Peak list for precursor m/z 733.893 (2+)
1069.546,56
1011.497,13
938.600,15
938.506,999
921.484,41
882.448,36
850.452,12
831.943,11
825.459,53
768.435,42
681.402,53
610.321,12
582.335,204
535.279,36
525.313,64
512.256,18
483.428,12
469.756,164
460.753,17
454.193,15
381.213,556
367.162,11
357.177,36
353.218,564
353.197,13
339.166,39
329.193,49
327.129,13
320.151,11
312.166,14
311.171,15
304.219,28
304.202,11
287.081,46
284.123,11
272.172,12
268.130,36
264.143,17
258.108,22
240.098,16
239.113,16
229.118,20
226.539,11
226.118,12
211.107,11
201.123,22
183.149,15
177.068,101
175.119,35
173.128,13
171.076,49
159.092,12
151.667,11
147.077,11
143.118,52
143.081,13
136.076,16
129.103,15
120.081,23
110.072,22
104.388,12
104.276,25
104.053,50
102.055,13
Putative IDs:
1) QVGLMP[Oxidation]GSVGPVGPR [99%]
Mods: oxidation on P6
Elemental formula: C63H107N19O19S
Calculated monoisotopic mass: 1465.7711 Da
Share of listed intensity explained: 81%
Bond coverage: 10 of 14
Neutral mass: 1465.771 Da
Order taken from the database: Q1-L4, P11-V12
Annotation: imm. M at 104.053, int(P[Oxidation]G-CO) at 143.081, int(P[Oxidation]G) at 171.076, y(1) at 175.119, b(2)-NH3 at 211.107, int(P[Oxidation]GS-H2O) at 240.098, int(P[Oxidation]GS) at 258.108, b(3)-NH3 at 268.130, y(2) at 272.172, int(GPVG) at 311.171, y(3)-NH3 at 312.166, y(3) at 329.193, int(VGPV) at 353.218, int(P[Oxidation]GSV) at 357.177, b(4)-NH3 at 381.213, y(10)-H2O^2 at 460.753, y(10)^2 at 469.756, b(5)-NH3 at 512.256, y(5) at 525.313, y(11)^2 at 535.279, y(6) at 582.335, y(7) at 681.402, y(8) at 768.435, y(9) at 825.459, y(10)-NH3 at 921.484, y(10) at 938.506, y(11) at 1069.546

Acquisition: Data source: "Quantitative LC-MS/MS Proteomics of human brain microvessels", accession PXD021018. Sample from Homo sapiens. Conditions of this sample: material: brain microvessels; extract: tryptic peptides (FASP). The peptides result from digestion with trypsin. Instrument: Q Exactive HF, HCD.